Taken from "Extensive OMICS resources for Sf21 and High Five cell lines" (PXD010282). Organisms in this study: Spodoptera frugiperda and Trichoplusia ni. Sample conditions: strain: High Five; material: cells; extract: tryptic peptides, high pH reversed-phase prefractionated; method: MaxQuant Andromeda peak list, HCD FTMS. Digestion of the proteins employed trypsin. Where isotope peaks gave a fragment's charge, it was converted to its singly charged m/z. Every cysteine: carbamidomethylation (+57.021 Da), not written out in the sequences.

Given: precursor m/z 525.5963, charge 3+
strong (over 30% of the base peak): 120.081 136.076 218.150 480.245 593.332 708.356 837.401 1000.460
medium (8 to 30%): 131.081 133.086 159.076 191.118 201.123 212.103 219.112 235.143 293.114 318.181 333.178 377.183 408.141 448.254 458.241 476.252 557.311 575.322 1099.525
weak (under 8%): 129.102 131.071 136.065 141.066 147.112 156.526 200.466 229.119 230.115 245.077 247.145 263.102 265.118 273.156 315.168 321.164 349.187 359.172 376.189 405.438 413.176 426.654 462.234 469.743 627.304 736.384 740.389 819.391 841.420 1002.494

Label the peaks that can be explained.
136.08: imm(Y), 708.36: y6, 480.25: y4, 837.40: y7, 1000.46: y8, 218.15: y2, 120.08: imm(F), 593.33: y5, 212.10: b3-H2O, 333.18: y3, 219.11: internal AF, 458.24: b5-H2O, 201.12: y2-NH3, 377.18: b4, 476.25: b5, 318.18: internal AFV, 575.32: b6, 131.08: a2, 1099.53: y9, 408.14: internal YED, 159.08: b2, 191.12: internal AF-CO, 557.31: b6-H2O, 448.25: a5, 293.11: internal YE, 349.19: a4, 819.39: y7-H2O, 263.10: internal FD, 229.12: internal DI, 129.10: y1-H2O, 265.12: internal YE-CO, 245.08: internal ED, 247.15: internal FV, 141.07: b2-H2O, 230.12: b3, 359.17: b4-H2O, 462.23: y4-H2O, 376.19: internal DIF, 315.17: y3-H2O, 147.11: y1

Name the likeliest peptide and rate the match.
{"GTAFVVYEDIFDAK": "99%"}

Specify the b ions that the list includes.
b2, b3, b4, b5 and b6.